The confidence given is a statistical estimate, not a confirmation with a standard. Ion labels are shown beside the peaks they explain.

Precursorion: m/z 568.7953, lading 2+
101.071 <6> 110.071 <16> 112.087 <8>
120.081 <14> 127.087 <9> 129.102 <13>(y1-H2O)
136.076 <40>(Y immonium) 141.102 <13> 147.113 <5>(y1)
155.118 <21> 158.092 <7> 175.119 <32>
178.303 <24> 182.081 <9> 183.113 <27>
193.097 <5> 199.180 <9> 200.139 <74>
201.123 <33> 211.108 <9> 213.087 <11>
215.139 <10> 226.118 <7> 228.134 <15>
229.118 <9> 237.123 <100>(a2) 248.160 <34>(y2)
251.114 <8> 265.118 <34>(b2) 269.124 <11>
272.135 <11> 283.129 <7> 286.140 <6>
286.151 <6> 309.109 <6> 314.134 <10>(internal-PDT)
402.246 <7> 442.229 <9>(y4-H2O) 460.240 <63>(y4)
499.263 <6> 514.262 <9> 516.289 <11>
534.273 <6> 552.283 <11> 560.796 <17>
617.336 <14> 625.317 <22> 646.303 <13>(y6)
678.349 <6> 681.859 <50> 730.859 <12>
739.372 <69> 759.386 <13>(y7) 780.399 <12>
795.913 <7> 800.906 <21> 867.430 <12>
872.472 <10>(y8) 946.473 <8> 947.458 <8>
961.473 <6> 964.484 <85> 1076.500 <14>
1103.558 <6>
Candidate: TYLLADPDTK (confident)
Mods: none
Formula: C51H81N11O18
Calculated mass: 1135.5761 Da
Bond coverage: 6 of 9
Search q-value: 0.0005
From protein: Persulfide dioxygenase ETHE1, mitochondrial (O3P69_005751, A0AAW0UA82)
Neutral mass: 1135.576 Da
Termini: one end was not made by the enzyme

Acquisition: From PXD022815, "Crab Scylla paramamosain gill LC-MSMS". The origin of the sample is Scylla paramamosain. Digested with trypsin. The spectra come from Orbitrap Fusion Lumos, and fragmentation was by HCD.